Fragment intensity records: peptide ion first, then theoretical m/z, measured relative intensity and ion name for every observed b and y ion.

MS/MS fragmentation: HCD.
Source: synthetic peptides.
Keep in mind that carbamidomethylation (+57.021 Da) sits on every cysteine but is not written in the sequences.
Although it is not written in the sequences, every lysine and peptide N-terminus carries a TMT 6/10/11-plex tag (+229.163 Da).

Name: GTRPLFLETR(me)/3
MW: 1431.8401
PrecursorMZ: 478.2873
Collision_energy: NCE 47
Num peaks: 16
189.135 67 y1
272.674 4 b3²⁺
287.192 86 b1
290.182 100 y2
321.200 4 b4²⁺
377.742 10 b5²⁺
388.239 100 b2
419.225 11 y3
445.261 1 y7²⁺
451.276 13 b6²⁺
507.819 3 b7²⁺
532.309 18 y4
679.377 21 y5
792.461 10 y6
889.514 18 y7
901.546 2 b6

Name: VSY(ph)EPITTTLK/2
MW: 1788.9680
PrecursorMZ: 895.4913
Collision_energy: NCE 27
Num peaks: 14
329.239 100 b1
376.276 86 y1
416.271 14 b2
489.360 25 y2
590.407 27 y3
659.300 11 b3
691.455 22 y4
788.343 81 b4
792.503 56 y5
998.480 54 b6
1002.640 83 y7
1131.682 18 y8
1414.707 9 b10
1461.744 46 y10

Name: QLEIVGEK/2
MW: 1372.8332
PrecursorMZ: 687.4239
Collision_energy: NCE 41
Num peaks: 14
358.229 75 b1
376.276 37 y1
471.313 28 b2
505.318 11 y2
562.340 52 y3
600.355 100 b3
661.408 38 y4
713.440 44 b4
774.492 17 y5
812.508 20 b5
869.529 7 b6
903.535 13 y6
998.572 7 b7
1016.619 18 y7